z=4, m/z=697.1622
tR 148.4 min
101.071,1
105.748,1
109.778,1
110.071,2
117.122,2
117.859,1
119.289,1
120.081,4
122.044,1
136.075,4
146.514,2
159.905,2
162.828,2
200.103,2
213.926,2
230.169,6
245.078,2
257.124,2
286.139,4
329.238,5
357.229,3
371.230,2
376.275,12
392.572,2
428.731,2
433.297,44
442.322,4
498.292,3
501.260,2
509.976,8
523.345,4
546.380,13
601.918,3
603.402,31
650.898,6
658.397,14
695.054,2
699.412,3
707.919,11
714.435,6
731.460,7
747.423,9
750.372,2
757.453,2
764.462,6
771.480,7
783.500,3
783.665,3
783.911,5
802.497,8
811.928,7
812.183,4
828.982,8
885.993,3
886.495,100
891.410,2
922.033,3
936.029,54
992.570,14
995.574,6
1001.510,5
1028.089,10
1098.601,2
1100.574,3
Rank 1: (+229.16)-VISELN(+0.98)GK(+229.16)NIEDVIAQGIGK(+229.16) (more likely than not, 75%); (+229.16)-VISELNGK(+229.16)N(+0.98)IEDVIAQGIGK(+229.16) (less likely, 10%); something unlisted (less likely, 15%)
The doubt is over which residue is modified.
Source protein: Large ribosomal subunit protein P2 (RPLP2, A0ABI7W5G5)
Residues: 42-61
Precursor neutral mass: 2784.620 Da
Peak assignments for the first candidate:
ion	m/z
y_1	376.28
y_2	433.30
y_3	546.38
y_4	603.40
y_5	731.46
y_6	802.50
b_1	329.24
b_2	442.32
b_4	658.40
b_5	771.48
b_8²⁺	650.90
b_9²⁺	707.92
b_10²⁺	764.46
b_11²⁺	828.98
b_13²⁺	936.03
b_14²⁺	992.57
b_15²⁺	1028.09
y_5-NH3	714.44
int. AQ	200.10
int. ED	245.08
int. AQG	257.12
int. LN(+0.98)G	286.14
Q immonium	101.07
tag ion	230.17

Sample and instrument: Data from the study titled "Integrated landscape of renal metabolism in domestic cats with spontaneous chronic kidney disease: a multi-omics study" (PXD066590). Species sampled: Felis catus. The digesting enzyme was trypsin. Mass spectrometer used: Orbitrap Fusion Lumos.